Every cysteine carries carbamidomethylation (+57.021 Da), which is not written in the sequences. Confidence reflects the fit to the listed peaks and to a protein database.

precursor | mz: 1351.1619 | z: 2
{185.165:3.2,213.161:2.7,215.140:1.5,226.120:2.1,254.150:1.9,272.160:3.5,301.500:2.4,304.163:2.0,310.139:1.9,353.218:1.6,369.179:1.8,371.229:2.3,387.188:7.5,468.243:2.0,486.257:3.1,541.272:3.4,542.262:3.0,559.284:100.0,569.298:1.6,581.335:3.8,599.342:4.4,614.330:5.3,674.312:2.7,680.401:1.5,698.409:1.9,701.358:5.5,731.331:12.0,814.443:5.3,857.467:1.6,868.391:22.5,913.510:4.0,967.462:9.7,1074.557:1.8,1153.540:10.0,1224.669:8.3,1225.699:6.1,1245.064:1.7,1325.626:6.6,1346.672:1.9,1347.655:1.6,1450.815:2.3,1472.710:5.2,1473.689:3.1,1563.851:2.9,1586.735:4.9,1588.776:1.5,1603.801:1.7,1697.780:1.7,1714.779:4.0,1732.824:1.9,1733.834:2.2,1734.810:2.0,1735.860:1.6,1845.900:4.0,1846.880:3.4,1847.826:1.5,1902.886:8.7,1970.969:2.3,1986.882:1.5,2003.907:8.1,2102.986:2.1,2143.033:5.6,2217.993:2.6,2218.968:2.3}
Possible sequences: {"VLTGLDVTGMQNFTAWVHGDPSAER": "99%"}
Modifications: none; Calculated monoisotopic mass: 2700.2966 Da; Bonds covered: 16 of 24; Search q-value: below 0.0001
Assigned peaks: 559.284 = y_5, 868.391 = y_8, 731.331 = y_7, 1153.540 = y_10, 967.462 = y_9, 2003.907 = y_18, 387.188 = internal-TGLD, 1325.626 = y_12, 2143.033 = b_20, 1472.710 = y_13, 1586.735 = y_14, 599.342 = b_6, 1714.779 = y_15, 581.335 = b_6-H2O, 272.160 = internal-LTG, 541.272 = y_5-H2O, 185.165 = a_2, 542.262 = y_5-NH3, 213.161 = b_2, 674.312 = y_6, 2217.993 = y_20, 371.229 = b_4, 1970.969 = b_18, 2102.986 = y_19, 304.163 = y_2, 698.409 = b_7, 254.150 = internal-LTG-H2O, 1697.780 = y_15-NH3, 353.218 = b_4-H2O, 215.140 = internal-LT, 1986.882 = y_18-NH3, 680.401 = b_7-H2O

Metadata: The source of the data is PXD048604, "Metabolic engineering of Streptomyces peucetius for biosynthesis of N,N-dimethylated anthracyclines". Material from Streptomyces peucetius subsp. caesius was analysed. Proteins were digested with trypsin. Instrument = Q Exactive HF; fragmentation = HCD.